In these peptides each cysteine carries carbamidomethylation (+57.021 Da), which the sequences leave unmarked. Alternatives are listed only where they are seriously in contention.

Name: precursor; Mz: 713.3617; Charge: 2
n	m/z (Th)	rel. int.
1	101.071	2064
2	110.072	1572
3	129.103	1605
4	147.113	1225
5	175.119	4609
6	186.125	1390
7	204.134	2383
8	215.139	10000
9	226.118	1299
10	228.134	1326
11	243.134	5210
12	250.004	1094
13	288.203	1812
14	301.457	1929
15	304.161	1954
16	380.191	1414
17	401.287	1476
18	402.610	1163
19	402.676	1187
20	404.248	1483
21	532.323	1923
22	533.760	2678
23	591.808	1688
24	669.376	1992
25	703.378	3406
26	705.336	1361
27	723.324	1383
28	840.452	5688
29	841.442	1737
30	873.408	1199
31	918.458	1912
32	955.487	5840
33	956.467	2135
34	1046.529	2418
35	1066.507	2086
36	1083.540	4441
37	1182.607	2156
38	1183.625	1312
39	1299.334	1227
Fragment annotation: y1 (147.113), y2 (204.134), y4 (404.248), y7 (703.378), y10 (918.458), y12 (1046.529), b4 (380.191), y1-H2O (129.103), y2-H2O (186.125), b9-H2O (705.336), b11-H2O (873.408), Q immonium (101.071)
Candidates:
* PGPQGAGGTPAMSLGK (prob. 0.90)
Molecular formula: C60H100N18O20S; Calculated mass: 1424.7082 Da; Precursor error: +0.5 ppm; Matched intensity: 24%; Cleavages seen: 6 of 15; Order not shown by the fragments: P1-Q4, G5-A6, G7-T9, P10-M12, S13-L14

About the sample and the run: The sample analysed here came from Sus scrofa domesticus. Cleavage enzyme: trypsin. Spectra were recorded on Q Exactive HF using HCD fragmentation.